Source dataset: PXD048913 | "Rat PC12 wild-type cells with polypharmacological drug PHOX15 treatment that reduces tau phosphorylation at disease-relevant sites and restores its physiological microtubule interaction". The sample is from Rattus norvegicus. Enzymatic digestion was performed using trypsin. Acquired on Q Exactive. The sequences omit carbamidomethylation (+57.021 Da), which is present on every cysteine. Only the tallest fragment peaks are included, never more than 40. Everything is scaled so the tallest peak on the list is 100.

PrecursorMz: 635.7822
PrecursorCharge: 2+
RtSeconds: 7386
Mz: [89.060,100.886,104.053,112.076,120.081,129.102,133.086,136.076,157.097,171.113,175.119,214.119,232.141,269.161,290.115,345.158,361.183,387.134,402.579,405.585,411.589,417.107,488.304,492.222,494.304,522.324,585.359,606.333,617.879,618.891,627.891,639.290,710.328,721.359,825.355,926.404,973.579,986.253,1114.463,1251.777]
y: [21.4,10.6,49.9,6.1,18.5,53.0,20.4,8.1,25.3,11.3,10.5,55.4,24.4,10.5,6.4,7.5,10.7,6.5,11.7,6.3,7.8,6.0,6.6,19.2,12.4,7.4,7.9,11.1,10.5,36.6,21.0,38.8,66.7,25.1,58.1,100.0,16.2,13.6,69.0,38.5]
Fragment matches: 104.053 (imm(M)) | 120.081 (imm(F)) | 129.102 (a1) | 157.097 (b1) | 175.119 (y1) | 214.119 (b2) | 232.141 (y2) | 290.115 (int GMT) | 345.158 (b3) | 361.183 (y3) | 492.222 (y4) | 639.290 (y5) | 710.328 (y6) | 825.355 (y7) | 926.404 (y8) | 1114.463 (y10)
Interpretation: [Carbamyl]-LGMTDAFMEGR (fairly confident)
Elemental formula: C52H83N15O18S2 | Bond coverage: 10 of 10 | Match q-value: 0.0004 | Source protein: Serpin B6 (Serpinb6a, A0ABK0LM84) | Residues: 355-365